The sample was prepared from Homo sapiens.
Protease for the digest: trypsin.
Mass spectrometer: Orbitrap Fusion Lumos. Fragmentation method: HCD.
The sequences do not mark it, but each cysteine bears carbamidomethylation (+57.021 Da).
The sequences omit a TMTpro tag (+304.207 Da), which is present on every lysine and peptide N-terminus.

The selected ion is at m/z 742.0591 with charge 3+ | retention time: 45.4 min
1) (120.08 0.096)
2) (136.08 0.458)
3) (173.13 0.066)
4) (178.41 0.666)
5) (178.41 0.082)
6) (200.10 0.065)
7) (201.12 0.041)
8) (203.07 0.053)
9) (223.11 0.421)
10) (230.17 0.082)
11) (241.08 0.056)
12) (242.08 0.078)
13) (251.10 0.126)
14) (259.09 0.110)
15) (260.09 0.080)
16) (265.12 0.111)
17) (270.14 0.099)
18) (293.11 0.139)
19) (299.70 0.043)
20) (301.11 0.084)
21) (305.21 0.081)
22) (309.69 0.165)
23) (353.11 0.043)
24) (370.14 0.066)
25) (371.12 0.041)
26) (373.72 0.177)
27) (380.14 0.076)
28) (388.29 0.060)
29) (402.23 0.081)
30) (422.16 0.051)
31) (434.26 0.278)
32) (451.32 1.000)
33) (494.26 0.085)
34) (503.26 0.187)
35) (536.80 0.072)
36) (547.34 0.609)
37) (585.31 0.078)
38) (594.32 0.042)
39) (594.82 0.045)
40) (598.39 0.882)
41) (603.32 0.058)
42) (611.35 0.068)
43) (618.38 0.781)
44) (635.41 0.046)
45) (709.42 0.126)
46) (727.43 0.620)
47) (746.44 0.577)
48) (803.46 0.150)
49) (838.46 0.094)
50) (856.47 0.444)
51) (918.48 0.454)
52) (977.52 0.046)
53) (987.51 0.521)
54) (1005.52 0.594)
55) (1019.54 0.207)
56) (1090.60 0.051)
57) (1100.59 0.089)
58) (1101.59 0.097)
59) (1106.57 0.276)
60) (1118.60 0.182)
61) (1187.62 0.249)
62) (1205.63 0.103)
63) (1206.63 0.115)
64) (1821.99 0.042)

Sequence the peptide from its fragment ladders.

Converting the precursor at m/z 742.0591 (3+) to neutral mass gives 2223.155 Da.

Stepping through the y ions from the C-terminus, beginning from water plus a proton (19.018):
y1 451.32: +432.30 = K(+304.21)
y2 598.39: +147.07 = F
y3 727.43: +129.04 = E
y4 856.47: +129.04 = E
y5 1019.54: +163.07 = Y
y6 1106.57: +87.03 = S
Intact peptide (MH+) less the final y ion: 1117.59 = unidentified residues

Beginning at a proton (1.007), read the b ions from the N-terminus:
b1 434.26: +433.25 = E with the terminal +304.21
b2 547.34: +113.08 = L/I
b3 618.38: +71.04 = A
b4 746.44: +128.06 = Q
b5 803.46: +57.02 = G
b6 918.48: +115.02 = D
b7 1005.52: +87.04 = S
b8 1118.60: +113.08 = L/I
b9 1205.63: +87.03 = S

Answer: the peptide is EIAQGDSISYEEFK, with calculated mass 2223.156 Da. These steps cannot tell L from I.

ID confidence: 99%
Assigned peaks:
m/z 451.32: y1
m/z 598.39: y2
m/z 299.70: y2++
m/z 727.43: y3
m/z 856.47: y4
m/z 1019.54: y5
m/z 1106.57: y6
m/z 434.26: b1
m/z 547.34: b2
m/z 618.38: b3
m/z 746.44: b4
m/z 803.46: b5
m/z 918.48: b6
m/z 1005.52: b7
m/z 1118.60: b8
m/z 1205.63: b9
m/z 709.42: y3-H2O
m/z 838.46: y4-H2O
m/z 987.51: b7-H2O
m/z 1100.59: b8-H2O
m/z 1187.62: b9-H2O
m/z 977.52: a7
m/z 1090.60: a8
m/z 173.13: SI-CO internal
m/z 200.10: AQ internal
m/z 201.12: SI internal
m/z 203.07: DS internal
m/z 223.11: SY-CO internal
m/z 241.08: EE-H2O internal
m/z 242.08: GDS-H2O internal
m/z 251.10: SY internal
m/z 259.09: EE internal
m/z 260.09: GDS internal
m/z 265.12: YE-CO internal
m/z 293.11: YE internal
m/z 301.11: QGD internal
m/z 380.14: SYE internal
m/z 422.16: YEE internal
m/z 120.08: immonium F
m/z 136.08: immonium Y
m/z 305.21: intact tag
m/z 1101.59: b8-H2O isotope
m/z 1206.63: b9 isotope